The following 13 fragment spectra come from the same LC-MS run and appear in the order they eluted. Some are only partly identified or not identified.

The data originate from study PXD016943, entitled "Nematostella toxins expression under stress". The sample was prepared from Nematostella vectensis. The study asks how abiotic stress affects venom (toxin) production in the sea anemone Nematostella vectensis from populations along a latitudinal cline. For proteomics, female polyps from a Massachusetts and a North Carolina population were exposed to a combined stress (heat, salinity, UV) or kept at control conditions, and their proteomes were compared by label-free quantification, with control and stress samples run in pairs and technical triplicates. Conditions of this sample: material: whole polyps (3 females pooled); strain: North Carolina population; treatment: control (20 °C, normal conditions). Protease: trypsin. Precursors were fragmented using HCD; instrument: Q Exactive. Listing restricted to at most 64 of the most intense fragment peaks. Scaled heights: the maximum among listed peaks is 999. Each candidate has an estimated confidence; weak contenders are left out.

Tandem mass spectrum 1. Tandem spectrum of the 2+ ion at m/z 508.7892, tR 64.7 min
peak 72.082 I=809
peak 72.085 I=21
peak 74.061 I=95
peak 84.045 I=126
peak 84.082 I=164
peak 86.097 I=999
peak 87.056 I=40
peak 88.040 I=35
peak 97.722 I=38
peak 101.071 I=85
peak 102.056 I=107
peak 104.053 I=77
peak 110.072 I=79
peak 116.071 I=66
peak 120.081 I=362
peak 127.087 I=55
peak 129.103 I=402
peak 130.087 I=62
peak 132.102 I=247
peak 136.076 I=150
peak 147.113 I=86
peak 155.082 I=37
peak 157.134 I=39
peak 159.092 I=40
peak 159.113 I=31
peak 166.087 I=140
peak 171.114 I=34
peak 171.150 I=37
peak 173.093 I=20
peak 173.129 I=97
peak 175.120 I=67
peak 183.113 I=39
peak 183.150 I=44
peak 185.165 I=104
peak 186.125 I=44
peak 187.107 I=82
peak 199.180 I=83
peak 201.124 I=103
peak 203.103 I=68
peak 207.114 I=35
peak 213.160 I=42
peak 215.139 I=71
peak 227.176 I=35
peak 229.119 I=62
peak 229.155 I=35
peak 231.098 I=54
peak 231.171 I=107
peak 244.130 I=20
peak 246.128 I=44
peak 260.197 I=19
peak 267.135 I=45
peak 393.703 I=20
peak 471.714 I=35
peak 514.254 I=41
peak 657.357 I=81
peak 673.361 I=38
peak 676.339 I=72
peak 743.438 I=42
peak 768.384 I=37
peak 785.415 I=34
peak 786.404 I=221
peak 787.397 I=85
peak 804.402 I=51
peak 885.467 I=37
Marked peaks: none made
Candidate: no reliable match

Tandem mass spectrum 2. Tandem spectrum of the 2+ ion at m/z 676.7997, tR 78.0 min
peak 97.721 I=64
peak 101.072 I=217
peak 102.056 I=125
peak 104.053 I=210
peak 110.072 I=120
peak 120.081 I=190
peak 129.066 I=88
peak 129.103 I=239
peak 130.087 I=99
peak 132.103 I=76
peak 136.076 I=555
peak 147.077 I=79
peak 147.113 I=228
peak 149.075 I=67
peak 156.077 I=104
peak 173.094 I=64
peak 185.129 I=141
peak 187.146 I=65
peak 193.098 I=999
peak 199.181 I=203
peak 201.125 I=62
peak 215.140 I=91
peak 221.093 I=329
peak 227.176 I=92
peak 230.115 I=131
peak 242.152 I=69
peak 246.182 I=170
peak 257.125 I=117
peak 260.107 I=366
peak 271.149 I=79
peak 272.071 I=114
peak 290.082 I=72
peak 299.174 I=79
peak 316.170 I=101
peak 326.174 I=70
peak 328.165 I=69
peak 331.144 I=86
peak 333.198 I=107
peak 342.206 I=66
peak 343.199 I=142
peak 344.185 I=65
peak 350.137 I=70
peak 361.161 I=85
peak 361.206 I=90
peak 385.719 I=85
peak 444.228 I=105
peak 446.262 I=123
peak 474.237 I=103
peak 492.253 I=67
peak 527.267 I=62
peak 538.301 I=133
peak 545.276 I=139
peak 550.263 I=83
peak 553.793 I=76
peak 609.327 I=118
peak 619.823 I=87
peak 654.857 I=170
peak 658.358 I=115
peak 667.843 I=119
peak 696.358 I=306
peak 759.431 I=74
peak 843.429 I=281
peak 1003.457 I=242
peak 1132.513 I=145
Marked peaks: {"147.113": "y1 +K", "246.182": "y2 +V", "446.262": "y4 +AE", "609.327": "y5 +Y", "696.358": "y6 +S", "843.429": "y7 +F", "1003.457": "y8 +C[+57.0215]", "221.093": "b2 +GY", "350.137": "b3 +E", "129.103": "y1-H2O", "130.087": "y1-NH3", "193.098": "a2", "272.071": "int. EC[+57.0215]-H2O", "290.082": "int. EC[+57.0215]", "102.056": "E immonium", "120.081": "F immonium", "136.076": "Y immonium"}
Candidate: GYEC[+57.0215]FSYAEVK
Confidence: near certain, 99%
Mods: carbamidomethylation on C4 | Bonds covered: 8 of 10 | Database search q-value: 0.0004

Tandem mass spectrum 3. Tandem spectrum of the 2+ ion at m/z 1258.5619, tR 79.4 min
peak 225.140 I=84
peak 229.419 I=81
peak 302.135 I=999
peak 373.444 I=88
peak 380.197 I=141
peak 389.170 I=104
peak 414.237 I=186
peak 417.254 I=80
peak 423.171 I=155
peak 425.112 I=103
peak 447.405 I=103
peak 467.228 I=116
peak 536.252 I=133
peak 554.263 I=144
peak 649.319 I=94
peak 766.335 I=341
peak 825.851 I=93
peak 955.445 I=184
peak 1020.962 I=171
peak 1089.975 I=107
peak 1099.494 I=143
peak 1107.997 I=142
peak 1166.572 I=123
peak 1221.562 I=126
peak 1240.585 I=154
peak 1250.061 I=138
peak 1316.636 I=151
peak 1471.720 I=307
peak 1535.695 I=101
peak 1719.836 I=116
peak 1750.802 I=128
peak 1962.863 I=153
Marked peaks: {"302.135": "y3 +PGE", "389.170": "y4 +S", "1750.802": "y16", "1962.863": "y18 +PD", "380.197": "b3 +LEH", "467.228": "b4 +S", "554.263": "b5 +S", "766.335": "b7 +PD", "1221.562": "b11", "1535.695": "b14 +QGE", "955.445": "b17^2 +NLF", "1020.962": "b18^2 +M", "1107.997": "b20^2 +SS", "536.252": "b5-H2O", "1099.494": "b20-NH3^2", "1250.061": "p-NH3^2"}
Candidate: LEHSSPDSRPDQGENLFMSSPGE
Confidence: very likely, 90%
Mods: none | Bonds covered: 10 of 22 | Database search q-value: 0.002

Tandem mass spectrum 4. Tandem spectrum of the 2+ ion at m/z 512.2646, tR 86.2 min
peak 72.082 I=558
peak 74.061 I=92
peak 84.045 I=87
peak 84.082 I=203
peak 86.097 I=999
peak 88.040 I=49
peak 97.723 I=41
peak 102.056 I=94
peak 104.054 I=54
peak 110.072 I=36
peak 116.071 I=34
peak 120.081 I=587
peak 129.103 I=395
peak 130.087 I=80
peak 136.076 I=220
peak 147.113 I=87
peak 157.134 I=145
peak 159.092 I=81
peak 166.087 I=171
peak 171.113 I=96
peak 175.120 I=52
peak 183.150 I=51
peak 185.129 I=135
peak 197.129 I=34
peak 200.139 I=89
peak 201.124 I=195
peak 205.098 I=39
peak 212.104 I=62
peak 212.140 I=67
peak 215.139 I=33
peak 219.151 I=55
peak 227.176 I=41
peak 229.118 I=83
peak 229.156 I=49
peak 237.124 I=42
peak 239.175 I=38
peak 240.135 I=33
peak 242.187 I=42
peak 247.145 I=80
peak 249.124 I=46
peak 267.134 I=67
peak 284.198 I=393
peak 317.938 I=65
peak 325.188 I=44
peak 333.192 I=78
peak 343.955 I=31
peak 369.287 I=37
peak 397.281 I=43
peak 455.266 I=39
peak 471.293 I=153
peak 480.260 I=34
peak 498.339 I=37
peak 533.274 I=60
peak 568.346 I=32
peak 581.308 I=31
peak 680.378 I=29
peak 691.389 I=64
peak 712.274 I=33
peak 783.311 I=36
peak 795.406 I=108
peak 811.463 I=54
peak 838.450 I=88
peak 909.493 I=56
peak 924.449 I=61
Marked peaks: {"147.113": "y1 +K", "333.192": "y2 +W", "480.260": "y3 +F", "581.308": "y4 +T", "680.378": "y5 +V", "795.406": "y6 +D", "924.449": "y7 +E", "229.118": "b2 +VE", "129.103": "y1-H2O", "130.087": "y1-NH3", "201.124": "a2", "72.082": "V immonium", "74.061": "T immonium", "84.045": "E-H2O immonium", "84.082": "K-NH3 immonium", "88.040": "D immonium", "102.056": "E immonium", "120.081": "F immonium", "159.092": "W immonium"}
Candidate: VEDVTFWK
Confidence: very likely, 95%
Mods: none | Bonds covered: 7 of 7 | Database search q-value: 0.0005

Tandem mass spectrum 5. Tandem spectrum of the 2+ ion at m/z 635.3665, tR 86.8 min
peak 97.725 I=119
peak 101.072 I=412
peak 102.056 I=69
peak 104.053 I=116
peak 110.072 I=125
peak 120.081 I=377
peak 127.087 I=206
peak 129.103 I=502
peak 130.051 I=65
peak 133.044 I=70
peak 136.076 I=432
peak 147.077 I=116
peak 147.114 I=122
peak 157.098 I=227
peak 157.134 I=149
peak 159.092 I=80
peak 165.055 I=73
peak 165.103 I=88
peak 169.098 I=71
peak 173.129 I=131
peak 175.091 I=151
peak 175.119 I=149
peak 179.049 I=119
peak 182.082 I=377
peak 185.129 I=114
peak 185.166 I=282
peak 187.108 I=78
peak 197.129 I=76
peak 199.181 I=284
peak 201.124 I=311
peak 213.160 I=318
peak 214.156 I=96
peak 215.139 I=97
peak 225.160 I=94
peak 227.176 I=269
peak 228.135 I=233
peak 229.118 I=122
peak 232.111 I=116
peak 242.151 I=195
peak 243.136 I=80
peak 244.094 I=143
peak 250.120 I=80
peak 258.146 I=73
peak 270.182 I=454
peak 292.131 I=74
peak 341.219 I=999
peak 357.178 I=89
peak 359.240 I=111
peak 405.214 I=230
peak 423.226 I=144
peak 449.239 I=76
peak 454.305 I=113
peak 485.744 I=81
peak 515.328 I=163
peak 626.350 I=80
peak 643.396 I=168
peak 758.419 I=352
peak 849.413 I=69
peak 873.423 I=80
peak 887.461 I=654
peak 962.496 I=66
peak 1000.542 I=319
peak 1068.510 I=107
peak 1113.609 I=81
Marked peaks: {"175.119": "y1 +R", "359.240": "y3 +AL", "515.328": "y5 +GV", "643.396": "y6 +Q", "758.419": "y7 +D", "887.461": "y8 +E", "1000.542": "y9 +L", "157.098": "b2 +GV", "270.182": "b3 +L", "129.103": "a2", "626.350": "p-H2O^2", "228.135": "int. GVA", "341.219": "int. GVAL", "101.072": "Q immonium", "102.056": "E immonium"}
Candidate: GVLLEDQGVALR
Confidence: near certain, 99%
Mods: none | Bonds covered: 8 of 11 | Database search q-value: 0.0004

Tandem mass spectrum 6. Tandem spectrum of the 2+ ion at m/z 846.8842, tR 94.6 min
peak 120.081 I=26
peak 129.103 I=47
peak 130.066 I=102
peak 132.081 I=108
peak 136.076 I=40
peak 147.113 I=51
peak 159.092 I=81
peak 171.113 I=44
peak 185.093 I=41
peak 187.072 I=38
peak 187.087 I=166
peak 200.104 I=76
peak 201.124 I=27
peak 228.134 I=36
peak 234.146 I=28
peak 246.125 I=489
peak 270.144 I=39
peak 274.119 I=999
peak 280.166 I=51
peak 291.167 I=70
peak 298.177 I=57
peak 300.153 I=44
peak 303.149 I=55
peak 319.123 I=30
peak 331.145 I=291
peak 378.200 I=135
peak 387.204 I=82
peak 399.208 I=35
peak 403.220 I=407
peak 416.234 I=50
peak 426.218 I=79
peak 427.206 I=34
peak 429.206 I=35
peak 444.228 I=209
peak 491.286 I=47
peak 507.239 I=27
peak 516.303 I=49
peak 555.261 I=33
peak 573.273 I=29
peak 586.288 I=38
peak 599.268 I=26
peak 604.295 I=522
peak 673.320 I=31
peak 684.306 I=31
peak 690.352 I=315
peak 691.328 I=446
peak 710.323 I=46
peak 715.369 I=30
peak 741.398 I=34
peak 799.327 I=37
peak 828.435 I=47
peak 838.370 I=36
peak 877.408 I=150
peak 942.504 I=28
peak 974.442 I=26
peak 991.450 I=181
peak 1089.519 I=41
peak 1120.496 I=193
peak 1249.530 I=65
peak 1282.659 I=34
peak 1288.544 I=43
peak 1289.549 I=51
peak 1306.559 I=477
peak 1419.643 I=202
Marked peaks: {"147.113": "y1 +K", "234.146": "y2 +S", "291.167": "y3 +G", "378.200": "y4 +S", "507.239": "y5 +E", "604.295": "y6 +P", "691.328": "y7 +S", "877.408": "y8 +W", "991.450": "y9 +N", "1120.496": "y10 +E", "1249.530": "y11 +E", "1306.559": "y12 +G", "1419.643": "y13 +L", "710.323": "y13^2", "274.119": "b2 +SW", "387.204": "b3 +L", "444.228": "b4 +G", "573.273": "b5 +E", "129.103": "y1-H2O", "586.288": "y6-H2O", "673.320": "y7-H2O", "1288.544": "y12-H2O", "426.218": "b4-H2O", "555.261": "b5-H2O", "684.306": "b6-H2O", "799.327": "b7-NH3", "246.125": "a2", "416.234": "a4", "838.370": "p-NH3^2", "171.113": "int. LG", "185.093": "int. SP", "187.072": "int. GE", "159.092": "W immonium", "1289.549": "y12-H2O isotope"}
Candidate: SWLGEENWSPESGSK
Confidence: near certain, 99%
Mods: none | Bonds covered: 13 of 14 | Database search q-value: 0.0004

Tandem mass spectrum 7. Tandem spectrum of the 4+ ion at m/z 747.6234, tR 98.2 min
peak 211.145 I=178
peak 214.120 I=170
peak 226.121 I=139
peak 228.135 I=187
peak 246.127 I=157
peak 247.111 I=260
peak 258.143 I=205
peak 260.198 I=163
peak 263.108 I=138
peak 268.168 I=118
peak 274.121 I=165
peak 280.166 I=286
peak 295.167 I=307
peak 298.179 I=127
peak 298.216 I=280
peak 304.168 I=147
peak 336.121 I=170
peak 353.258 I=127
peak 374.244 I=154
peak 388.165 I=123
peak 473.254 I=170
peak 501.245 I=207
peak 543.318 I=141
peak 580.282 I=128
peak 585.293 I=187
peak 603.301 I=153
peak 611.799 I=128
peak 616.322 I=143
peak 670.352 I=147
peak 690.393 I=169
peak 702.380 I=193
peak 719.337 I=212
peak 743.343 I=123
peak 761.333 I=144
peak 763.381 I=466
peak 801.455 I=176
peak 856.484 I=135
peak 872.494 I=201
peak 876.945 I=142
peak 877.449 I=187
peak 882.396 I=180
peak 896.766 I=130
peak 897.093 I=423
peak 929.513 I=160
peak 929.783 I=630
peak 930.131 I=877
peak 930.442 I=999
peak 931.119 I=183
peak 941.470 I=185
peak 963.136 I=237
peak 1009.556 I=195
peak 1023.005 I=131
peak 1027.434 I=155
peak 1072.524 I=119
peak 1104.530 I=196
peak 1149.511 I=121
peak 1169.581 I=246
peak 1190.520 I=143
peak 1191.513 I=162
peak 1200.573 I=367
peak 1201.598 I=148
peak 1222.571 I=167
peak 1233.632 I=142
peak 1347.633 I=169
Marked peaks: {"260.198": "y2 +IK", "374.244": "y3 +N", "603.301": "y5 +ND", "702.380": "y6 +V", "801.455": "y7 +V", "872.494": "y8 +A", "1009.556": "y9 +H", "1169.581": "y10 +C[+57.0215]", "585.293": "y10^2", "670.352": "y12^2 +AV", "763.381": "y14^2 +GE", "876.945": "y17^2 +GGI", "1023.005": "y19^2 +YE", "896.766": "y24^3", "929.783": "y25^3 +V", "298.216": "b3 +VVV", "941.470": "b8", "1104.530": "b9 +Y", "1347.633": "b12 +EGG", "228.135": "int. GGI", "877.449": "y17^2 isotope"}
Candidate: VVVVEDHYYEGGIGEAVC[+57.0215]HAVVNDNIK picked at isotope +2
Confidence: near certain, 99%
Mods: carbamidomethylation on C18 | Bonds covered: 16 of 26 | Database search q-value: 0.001

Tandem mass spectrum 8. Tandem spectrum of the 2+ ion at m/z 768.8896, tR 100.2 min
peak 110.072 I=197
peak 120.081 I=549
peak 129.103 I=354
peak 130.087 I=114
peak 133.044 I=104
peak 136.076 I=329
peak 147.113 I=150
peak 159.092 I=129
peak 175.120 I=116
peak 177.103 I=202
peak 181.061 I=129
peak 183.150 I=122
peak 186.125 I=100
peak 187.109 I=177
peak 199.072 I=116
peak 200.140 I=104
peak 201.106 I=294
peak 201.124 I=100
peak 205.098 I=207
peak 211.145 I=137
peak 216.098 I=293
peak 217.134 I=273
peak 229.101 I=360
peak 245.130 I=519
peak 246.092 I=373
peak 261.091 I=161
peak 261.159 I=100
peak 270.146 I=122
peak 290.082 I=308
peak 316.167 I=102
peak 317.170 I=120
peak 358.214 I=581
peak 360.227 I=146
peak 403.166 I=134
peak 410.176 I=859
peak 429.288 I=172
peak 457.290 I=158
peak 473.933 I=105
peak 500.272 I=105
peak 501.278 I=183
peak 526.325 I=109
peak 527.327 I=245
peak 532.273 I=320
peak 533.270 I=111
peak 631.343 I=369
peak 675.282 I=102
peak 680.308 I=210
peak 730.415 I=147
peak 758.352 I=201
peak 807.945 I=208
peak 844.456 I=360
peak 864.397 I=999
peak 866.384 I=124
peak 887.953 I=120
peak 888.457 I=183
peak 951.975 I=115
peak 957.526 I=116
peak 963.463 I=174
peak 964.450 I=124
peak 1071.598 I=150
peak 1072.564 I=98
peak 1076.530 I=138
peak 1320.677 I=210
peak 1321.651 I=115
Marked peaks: {"147.113": "y1 +K", "360.227": "y4 +AAA", "532.273": "y6 +GD", "631.343": "y7 +V", "730.415": "y8 +V", "844.456": "y9 +N", "957.526": "y10 +L", "1071.598": "y11 +N", "205.098": "b2 +GF", "129.103": "y1-H2O", "130.087": "y1-NH3", "200.140": "y2-H2O", "201.124": "y2-NH3", "675.282": "b6-NH3", "177.103": "a2", "120.081": "F immonium"}
Candidate: GFMENLNVVGDAAAK picked at isotope +1
Confidence: near certain, 98%
Mods: none | Bonds covered: 9 of 14 | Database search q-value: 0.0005

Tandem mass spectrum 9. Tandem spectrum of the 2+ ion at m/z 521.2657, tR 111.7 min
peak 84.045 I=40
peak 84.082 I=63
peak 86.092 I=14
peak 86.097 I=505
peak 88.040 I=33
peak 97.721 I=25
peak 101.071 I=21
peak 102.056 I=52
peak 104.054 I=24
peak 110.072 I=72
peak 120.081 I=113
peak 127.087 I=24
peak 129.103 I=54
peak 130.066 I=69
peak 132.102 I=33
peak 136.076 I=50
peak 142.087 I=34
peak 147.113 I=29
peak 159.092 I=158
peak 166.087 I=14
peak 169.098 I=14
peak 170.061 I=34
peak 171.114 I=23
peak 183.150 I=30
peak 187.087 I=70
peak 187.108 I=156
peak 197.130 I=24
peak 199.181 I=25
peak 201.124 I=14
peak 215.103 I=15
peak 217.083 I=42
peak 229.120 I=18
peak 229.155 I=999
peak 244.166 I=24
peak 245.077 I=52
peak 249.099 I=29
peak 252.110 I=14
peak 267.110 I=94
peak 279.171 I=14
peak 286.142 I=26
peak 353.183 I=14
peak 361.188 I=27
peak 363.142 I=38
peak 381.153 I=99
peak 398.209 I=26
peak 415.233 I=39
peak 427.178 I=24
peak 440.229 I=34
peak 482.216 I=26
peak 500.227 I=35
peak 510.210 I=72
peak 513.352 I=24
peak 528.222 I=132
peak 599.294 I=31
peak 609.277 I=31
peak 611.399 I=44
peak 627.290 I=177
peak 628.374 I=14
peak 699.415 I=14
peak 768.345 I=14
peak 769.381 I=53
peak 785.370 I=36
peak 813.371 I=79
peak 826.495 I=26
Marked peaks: {"132.102": "y1 +L", "229.155": "y2 +P", "415.233": "y3 +W", "267.110": "b2 +EH", "381.153": "b3 +N", "528.222": "b4 +F", "627.290": "b5 +V", "813.371": "b6 +W", "249.099": "b2-H2O", "363.142": "b3-H2O", "510.210": "b4-H2O", "609.277": "b5-H2O", "102.056": "a1", "500.227": "a4", "599.294": "a5", "785.370": "a6", "252.110": "int. HN", "361.188": "int. NFV", "84.045": "E-H2O immonium", "86.097": "L/I immonium", "110.072": "H immonium", "120.081": "F immonium", "159.092": "W immonium"}
Candidate: EHNFVWPL
Confidence: near certain, 99%
Mods: none | Bonds covered: 6 of 7 | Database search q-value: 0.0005

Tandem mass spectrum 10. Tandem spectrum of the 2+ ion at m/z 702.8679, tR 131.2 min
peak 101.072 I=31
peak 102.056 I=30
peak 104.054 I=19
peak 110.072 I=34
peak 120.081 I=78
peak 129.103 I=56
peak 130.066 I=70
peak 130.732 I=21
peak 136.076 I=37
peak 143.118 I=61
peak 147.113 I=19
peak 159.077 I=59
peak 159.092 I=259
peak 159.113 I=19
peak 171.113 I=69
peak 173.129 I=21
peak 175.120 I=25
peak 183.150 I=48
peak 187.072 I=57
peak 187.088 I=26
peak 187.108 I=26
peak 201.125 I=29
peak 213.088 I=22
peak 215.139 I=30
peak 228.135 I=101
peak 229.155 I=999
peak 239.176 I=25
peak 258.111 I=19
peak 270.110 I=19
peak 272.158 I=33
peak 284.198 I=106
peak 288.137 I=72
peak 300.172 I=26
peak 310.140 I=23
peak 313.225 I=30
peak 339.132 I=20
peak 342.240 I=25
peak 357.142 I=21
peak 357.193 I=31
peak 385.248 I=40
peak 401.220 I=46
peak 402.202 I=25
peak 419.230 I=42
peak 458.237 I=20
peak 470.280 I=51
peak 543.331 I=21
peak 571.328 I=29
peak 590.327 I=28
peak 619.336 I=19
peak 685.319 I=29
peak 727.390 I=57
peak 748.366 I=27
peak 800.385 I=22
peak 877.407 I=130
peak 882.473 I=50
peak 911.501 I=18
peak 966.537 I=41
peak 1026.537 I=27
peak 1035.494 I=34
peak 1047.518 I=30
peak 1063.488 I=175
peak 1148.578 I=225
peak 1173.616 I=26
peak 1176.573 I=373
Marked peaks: {"229.155": "y2 +PI", "342.240": "y3 +L", "748.366": "b6", "877.407": "b7 +E", "1063.488": "b8 +W", "1176.573": "b9 +L", "102.056": "a1", "1035.494": "a8", "1148.578": "a9", "159.113": "int. VS-CO", "187.108": "int. VS", "300.172": "int. WL", "120.081": "F immonium", "159.092": "W immonium"}
Candidate: ERVSFEEWLPI
Confidence: long shot, 35%

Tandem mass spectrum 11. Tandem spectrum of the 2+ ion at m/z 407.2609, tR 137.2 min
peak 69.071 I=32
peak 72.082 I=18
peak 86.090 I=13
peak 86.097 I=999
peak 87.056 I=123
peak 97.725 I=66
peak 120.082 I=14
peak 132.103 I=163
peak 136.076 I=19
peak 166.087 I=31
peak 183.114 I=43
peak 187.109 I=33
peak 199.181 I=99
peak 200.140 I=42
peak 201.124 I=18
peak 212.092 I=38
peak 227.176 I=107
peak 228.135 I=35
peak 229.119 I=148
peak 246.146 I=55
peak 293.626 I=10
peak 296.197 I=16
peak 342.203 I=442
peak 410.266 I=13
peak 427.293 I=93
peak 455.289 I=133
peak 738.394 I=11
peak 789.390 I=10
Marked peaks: {"132.103": "y1 +L", "246.146": "y2 +N", "227.176": "b2 +IL", "342.203": "b3 +D", "455.289": "b4 +L", "228.135": "y2-H2O", "229.119": "y2-NH3", "199.181": "a2", "427.293": "a4", "86.097": "L/I immonium", "87.056": "N immonium"}
Candidate: ILDLINL
Confidence: very likely, 95%
Mods: none | Bonds covered: 5 of 6 | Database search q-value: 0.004

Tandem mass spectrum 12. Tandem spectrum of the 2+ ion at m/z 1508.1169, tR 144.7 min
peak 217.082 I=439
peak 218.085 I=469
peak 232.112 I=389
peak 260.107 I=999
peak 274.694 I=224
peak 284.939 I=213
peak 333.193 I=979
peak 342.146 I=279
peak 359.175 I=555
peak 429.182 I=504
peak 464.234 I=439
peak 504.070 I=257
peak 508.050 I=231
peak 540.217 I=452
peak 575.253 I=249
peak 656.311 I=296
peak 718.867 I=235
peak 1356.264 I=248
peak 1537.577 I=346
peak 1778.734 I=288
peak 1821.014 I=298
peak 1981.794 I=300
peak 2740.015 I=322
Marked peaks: {"333.193": "y2 +WK", "464.234": "y3 +M", "1537.577": "y11", "260.107": "b2 +QM", "359.175": "b3 +V", "575.253": "b5 +SE", "342.146": "b3-NH3", "429.182": "b4-NH3", "656.311": "b6-H2O", "232.112": "a2", "217.082": "int. SE"}
Candidate: QMVSEVDEDGSGEIDFDEFC[+57.0215]EMMWK picked at isotope +2
Confidence: very likely, 90%
Mods: carbamidomethylation on C20 | Bonds covered: 6 of 24 | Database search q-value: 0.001

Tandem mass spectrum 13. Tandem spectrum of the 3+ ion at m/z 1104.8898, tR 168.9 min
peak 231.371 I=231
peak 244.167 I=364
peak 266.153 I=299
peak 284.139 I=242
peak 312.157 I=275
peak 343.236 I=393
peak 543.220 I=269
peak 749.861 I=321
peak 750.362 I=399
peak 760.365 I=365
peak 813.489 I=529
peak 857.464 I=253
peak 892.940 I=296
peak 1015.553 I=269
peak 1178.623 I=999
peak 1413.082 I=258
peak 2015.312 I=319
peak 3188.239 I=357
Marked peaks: {"244.167": "y2 +PK", "343.236": "y3 +V", "813.489": "y7", "1015.553": "y9 +SD", "1178.623": "y10 +Y", "543.220": "int. PWSGD"}
Candidate: DFPSVIGYELINEPWSGDIYSDPLLM[+15.9949]VPK picked at isotope +2
Confidence: toss-up, 50%
Also possible: DFPSVIGYELINEPWSGDIYSDP[+15.9949]LLMVPK picked at isotope +2 (long shot, 5%)
Localization is not certain.